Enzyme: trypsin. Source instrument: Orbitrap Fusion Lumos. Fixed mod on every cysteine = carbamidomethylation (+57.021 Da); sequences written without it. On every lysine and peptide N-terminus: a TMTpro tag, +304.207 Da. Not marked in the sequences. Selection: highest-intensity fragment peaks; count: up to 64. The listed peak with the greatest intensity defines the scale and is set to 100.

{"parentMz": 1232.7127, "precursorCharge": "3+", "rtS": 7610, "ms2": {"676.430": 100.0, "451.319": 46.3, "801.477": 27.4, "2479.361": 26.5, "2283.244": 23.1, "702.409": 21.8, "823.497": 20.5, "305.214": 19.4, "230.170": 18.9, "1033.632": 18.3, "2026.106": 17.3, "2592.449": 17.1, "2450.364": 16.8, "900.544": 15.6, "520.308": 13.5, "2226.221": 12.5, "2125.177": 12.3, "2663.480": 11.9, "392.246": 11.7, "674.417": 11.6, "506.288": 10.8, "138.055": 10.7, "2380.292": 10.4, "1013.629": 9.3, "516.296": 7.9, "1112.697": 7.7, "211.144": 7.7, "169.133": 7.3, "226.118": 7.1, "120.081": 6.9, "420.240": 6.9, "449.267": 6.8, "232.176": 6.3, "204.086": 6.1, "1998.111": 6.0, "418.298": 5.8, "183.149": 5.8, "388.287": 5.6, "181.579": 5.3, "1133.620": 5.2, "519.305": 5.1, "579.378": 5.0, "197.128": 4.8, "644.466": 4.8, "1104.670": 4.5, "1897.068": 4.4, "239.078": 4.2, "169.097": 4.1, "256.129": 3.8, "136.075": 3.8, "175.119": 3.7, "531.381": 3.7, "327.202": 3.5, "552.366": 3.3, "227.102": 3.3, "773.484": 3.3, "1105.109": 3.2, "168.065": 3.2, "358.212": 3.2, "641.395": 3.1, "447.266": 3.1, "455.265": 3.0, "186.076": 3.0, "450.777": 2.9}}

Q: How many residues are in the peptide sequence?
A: A total of 29 residues.

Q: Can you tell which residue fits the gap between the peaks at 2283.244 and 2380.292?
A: Observed 97.048, residue mass 97.053, matched to proline (P).

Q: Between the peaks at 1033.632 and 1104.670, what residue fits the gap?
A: They sit 71.038 apart, and that matches alanine (A) (residue mass 71.037).

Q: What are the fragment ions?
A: 451.32: y1+, 579.38: y2+, 676.43: y3+, 823.50: y4+, 1033.63: y6+, 1104.67: y7+, 392.25: b1+, 449.27: b2+, 506.29: b3+, 702.41: b5+, 801.48: b6+, 900.54: b7+, 1013.63: b8+, 1112.70: b9+, 1897.07: b15+, 2026.11: b16+, 2125.18: b17+, 2226.22: b18+, 2283.24: b19+, 2380.29: b20+, 2479.36: b21+, 2592.45: b22+, 2663.48: b23+, 1105.11: b18-NH3++, 1133.62: b19-NH3++, 674.42: a5+, 773.48: a6+, 1998.11: a16+, 169.10: internal AP, 169.13: internal PV-CO, 183.15: internal PL-CO, 197.13: internal PV, 211.14: internal PL, 226.12: internal PQ, 256.13: internal TGP, 358.21: internal PLF, 455.27: internal PLFP, 120.08: immonium F, 305.21: whole tag

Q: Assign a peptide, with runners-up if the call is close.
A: SGGPVVVLVQLEREEEVTGPVIAPLFPQK, probability 0.99